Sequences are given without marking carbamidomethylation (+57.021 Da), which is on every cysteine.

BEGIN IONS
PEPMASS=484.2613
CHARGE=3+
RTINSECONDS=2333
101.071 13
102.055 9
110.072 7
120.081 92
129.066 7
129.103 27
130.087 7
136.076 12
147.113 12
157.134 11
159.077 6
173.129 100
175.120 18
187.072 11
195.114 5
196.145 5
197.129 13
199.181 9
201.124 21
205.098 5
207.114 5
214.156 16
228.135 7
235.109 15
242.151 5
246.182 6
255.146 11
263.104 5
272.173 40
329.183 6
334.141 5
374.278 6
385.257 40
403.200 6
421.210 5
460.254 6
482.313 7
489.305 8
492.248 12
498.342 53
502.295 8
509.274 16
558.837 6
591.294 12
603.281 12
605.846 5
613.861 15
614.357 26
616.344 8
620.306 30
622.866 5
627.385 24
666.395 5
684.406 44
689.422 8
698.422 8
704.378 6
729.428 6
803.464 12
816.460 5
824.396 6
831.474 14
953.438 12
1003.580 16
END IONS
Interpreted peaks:
101.071,imm. Q
102.055,imm. E
120.081,imm. F
136.076,imm. Y
159.077,internal GE-CO
175.120,y1
187.072,internal GE
205.098,internal FG
255.146,y2-NH3
272.173,y2
334.141,internal FGE
385.257,y3
403.200,b3-H2O
421.210,b3
492.248,b4
498.342,y4
603.281,b5-NH3
620.306,b5
627.385,y5
666.395,y6-H2O
684.406,y6
824.396,b7
831.474,y7
953.438,b8
Candidates:
- KYEAQFGEILPR, 99%
Theoretical neutral mass: 1449.7616 Da
Mass error: +0.3 ppm
Bond coverage: 9 of 11
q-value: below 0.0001
Stretches of unproven order: K1-E3

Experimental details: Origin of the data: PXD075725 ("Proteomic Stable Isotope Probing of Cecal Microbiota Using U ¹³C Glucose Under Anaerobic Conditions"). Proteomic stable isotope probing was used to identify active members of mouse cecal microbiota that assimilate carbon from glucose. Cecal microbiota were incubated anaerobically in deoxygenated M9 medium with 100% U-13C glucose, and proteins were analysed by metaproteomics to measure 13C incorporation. Sample details: organism: mouse cecal microbiota; treatment: 100% U-13C glucose labelling; medium: deoxygenated M9 medium with 0.3 g/L sodium thioglycolate; setting: anaerobic incubation. The peptides result from digestion with trypsin. Run on Orbitrap Fusion Lumos, fragmented with HCD.